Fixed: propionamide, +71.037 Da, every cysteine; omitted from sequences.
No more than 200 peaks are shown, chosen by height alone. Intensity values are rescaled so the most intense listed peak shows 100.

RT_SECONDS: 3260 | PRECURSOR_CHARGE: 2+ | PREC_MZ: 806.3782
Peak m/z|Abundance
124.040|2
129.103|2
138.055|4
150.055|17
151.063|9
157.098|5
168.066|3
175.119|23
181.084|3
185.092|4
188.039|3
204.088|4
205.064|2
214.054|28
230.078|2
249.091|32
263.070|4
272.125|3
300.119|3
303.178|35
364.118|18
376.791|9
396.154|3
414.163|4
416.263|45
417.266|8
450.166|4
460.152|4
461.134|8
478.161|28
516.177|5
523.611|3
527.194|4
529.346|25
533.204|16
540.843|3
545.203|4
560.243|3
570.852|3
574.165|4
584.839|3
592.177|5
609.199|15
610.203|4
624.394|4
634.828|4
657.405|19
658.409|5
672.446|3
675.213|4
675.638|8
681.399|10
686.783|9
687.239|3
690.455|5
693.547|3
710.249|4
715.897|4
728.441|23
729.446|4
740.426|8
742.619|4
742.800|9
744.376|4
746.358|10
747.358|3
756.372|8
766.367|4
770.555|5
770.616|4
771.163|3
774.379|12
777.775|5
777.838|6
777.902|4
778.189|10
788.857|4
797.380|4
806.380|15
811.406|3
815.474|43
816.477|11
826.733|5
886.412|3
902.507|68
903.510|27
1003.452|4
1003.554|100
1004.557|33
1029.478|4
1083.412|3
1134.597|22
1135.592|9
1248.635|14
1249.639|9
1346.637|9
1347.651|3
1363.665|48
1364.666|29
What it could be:
1. TM(ox)DNMTSSAQIIQR (99%)
Modifications: oxidation on M2
Elemental formula: C63H110N20O25S2
Precursor error: +1.6 ppm
Bond coverage: 12 of 13
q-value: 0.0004
From protein: RNA-binding protein 7 (RBM7, Q9Y580)
Location: 120-133
Organism: Homo sapiens
Precursor neutral mass: 1610.742 Da
Order not fixed by the main ion series: T1-M2
Ion assignments: 1003.554 y9, 902.507 y8, 1363.665 y12, 416.263 y3, 815.474 y7, 303.178 y2, 1004.557 y9 isotope, 249.091 b2, 1364.666 y12 isotope, 478.161 b4, 903.510 y8 isotope, 529.346 y4, 728.441 y6, 175.119 y1, 1134.597 y10, 657.405 y5, 364.118 b3, 609.199 b5, 806.380 parent++, 1248.635 y11, 774.379 parent-CH4SO++, 816.477 y7 isotope, 1135.592 y10 isotope, 1249.639 y11 isotope, 1346.637 y12-NH3, 461.134 b4-NH3, 417.266 y3 isotope, 658.409 y5 isotope, 592.177 b5-NH3, 263.070 int(M(ox)D), 797.380 parent-H2O++, 545.203 b5-CH4SO, 460.152 b4-H2O, 610.203 b5 isotope, 450.166 a4, 729.446 y6 isotope, 185.092 b2-CH4SO, 414.163 b4-CH4SO, 710.249 b6, 300.119 b3-CH4SO, 1347.651 y12-NH3 isotope, 1083.412 b10, 230.078 int(DN)

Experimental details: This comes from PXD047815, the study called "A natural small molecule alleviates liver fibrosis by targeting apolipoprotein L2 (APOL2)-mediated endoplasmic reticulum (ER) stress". Biological source: Homo sapiens. Sample details: strain: LX-2; material: cell lysate; treatment: TGF-β1. The proteins underwent trypsin digestion. MS/MS on Q Exactive, fragmentation by HCD.